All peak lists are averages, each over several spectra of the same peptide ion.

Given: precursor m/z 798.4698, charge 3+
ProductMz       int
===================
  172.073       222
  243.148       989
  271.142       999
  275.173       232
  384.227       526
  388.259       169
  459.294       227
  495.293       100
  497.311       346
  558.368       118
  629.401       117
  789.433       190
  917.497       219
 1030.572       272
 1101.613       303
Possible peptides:
#1 [Carbamidomethyl]-NVIIIGAGTIGLLAIQC[Carbamidomethyl]AVALGAK	99%
Modified residues: carbamidomethylation on the N-terminus and carbamidomethylation on C17
Explained intensity: 98%
Backbone bonds with an ion: 13 of 23
Taxon: Escherichia coli
Identified fragments: 275.173 is y3, 388.259 is y4, 459.294 is y5, 558.368 is y6, 629.401 is y7, 789.433 is y8, 917.497 is y9, 1030.572 is y10, 1101.613 is y11, 172.073 is b1, 271.142 is b2, 384.227 is b3, 497.311 is b4, 243.148 is a2

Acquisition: Taxonomy: Escherichia coli. Fragmentation technique: HCD.